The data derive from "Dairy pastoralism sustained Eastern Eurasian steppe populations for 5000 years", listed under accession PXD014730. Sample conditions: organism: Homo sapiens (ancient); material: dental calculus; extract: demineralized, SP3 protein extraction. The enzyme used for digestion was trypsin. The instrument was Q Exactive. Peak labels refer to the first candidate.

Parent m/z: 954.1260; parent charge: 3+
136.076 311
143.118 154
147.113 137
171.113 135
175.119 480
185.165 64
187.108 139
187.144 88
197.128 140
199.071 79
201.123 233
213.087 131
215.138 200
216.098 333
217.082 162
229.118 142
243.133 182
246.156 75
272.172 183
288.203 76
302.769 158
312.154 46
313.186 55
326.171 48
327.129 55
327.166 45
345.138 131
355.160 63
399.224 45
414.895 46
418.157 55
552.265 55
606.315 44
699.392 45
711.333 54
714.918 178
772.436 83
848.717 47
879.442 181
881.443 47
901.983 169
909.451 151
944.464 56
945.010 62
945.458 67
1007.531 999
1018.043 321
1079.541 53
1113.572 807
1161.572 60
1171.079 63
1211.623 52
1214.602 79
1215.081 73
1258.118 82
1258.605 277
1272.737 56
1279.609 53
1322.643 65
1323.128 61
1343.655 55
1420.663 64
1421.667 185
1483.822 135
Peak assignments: 175.12 y1; 1272.74 y12; 714.92 y13^2+; 772.44 y14^2+; 901.98 y16^2+; 1007.53 y18^2+; 1113.57 y20^2+; 1171.08 y21^2+; 1214.60 y22^2+; 1258.12 y23^2+; 1322.64 y24^2+; 216.10 b2; 345.14 b3; 199.07 b2-NH3; 327.13 b3-H2O; 143.12 int(AV-CO); 171.11 int(AV); 197.13 int(PV); 201.12 int(VE-CO); 213.09 int(DP); 217.08 int(Q(deam)S); 229.12 int(VE); 326.17 int(PVE); 136.08 imm(Y)
Best candidate: SQQ(deam)SSDPDPNC(cam)VDRPVEGYLAVAVVR via the M+1 peak, 0.80; else SQ(deam)QSSDPDPNC(cam)VDRPVEGYLAVAVVR via the M+1 peak, 0.10
Measured neutral mass: 2859.356 Da (M+1 peak)